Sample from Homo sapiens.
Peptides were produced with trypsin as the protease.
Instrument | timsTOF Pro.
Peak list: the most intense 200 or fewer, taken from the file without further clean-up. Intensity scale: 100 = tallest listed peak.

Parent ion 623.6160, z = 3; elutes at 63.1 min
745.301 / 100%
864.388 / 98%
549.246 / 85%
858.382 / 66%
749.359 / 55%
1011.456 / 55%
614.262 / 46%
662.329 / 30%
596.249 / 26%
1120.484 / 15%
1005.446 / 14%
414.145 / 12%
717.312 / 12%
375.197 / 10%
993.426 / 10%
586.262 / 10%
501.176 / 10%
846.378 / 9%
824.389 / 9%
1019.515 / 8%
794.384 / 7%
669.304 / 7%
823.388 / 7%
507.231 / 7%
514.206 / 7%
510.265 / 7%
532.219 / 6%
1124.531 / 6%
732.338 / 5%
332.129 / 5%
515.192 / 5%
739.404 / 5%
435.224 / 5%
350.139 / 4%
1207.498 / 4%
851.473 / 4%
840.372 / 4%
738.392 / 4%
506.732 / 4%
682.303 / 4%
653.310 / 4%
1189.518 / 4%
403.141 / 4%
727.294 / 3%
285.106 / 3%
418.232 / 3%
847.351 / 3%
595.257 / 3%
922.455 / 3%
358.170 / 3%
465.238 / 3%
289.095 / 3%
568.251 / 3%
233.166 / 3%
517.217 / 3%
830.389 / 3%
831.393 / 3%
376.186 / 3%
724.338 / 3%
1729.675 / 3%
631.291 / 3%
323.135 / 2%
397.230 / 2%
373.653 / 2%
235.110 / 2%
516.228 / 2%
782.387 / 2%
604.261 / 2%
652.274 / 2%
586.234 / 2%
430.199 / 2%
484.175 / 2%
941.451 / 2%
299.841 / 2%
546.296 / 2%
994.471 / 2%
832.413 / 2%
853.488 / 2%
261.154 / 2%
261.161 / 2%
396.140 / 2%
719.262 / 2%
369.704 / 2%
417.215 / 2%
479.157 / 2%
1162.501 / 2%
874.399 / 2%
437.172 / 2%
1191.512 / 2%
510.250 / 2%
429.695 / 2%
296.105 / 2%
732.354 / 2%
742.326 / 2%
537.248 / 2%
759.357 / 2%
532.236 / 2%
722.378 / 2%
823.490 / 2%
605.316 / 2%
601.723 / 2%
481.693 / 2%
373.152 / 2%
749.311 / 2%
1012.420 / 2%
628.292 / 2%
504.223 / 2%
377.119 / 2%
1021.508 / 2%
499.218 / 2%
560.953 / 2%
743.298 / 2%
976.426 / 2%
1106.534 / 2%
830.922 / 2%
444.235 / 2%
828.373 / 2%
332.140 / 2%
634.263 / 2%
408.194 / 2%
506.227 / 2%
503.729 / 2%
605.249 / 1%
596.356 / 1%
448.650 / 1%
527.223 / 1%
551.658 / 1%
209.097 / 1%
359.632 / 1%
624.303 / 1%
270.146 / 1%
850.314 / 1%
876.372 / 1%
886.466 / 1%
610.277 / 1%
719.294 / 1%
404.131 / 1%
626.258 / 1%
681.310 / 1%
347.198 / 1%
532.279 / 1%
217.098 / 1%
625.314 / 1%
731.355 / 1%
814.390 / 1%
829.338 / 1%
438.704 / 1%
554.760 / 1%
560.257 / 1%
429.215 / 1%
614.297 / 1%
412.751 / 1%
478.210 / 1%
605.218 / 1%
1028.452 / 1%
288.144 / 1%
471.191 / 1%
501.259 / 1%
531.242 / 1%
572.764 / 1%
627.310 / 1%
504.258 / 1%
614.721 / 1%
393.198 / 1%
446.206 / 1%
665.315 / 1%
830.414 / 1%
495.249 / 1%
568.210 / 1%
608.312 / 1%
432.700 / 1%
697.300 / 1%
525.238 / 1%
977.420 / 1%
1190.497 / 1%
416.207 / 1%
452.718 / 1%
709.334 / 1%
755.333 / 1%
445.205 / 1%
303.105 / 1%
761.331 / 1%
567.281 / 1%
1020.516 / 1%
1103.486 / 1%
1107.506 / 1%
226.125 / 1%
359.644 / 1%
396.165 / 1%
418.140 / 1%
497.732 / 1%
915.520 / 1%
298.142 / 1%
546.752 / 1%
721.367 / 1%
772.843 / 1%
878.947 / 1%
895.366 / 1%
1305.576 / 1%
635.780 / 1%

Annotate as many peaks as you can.
745.30 is b6+ | 864.39 is y7+ | 549.25 is y4+ | 858.38 is b7+ | 749.36 is y6+ | 1011.46 is y8+ | 614.26 is b5+ | 662.33 is y5+ | 596.25 is b5-H2O+ | 1120.48 is b9+ | 1005.45 is b8+ | 414.15 is b3+ | 375.20 is y3+ | 586.26 is a5+ | 501.18 is b4+ | 846.38 is y7-H2O+ | 794.38 is b7-CH4SO+ | 507.23 is int(MLFD) | 532.22 is y4-NH3+ | 1124.53 is y9+ | 732.34 is y6-NH3+ | 1207.50 is b10+ | 840.37 is b7-H2O+ | 1189.52 is b10-H2O+ | 403.14 is int(C(pam)NN) | 727.29 is b6-H2O+ | 285.11 is b2+ | 847.35 is y7-NH3+ | 595.26 is b10-H2O++ | 358.17 is y3-NH3+ | 289.10 is int(C(pam)N) | 233.17 is int(LF-CO) | 830.39 is a7+ | 831.39 is a7+ isotope | 376.19 is int(LFD) | 604.26 is b10++ | 941.45 is b8-CH4SO+ | 261.15 is y2+ | 261.16 is int(LF) | 396.14 is b3-H2O+ | 429.70 is b7++ | 373.15 is b6++ | 628.29 is y10++ | 1106.53 is y9-H2O+ | 506.23 is y8++ | 731.36 is y6-H2O+ | 432.70 is y7++ | 1107.51 is y9-NH3+

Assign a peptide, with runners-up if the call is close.
  M(ox)HESLMLFDSIC(pam)NNK, 99%

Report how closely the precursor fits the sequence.
Error -0.3 ppm vs. calculated m/z 623.6162.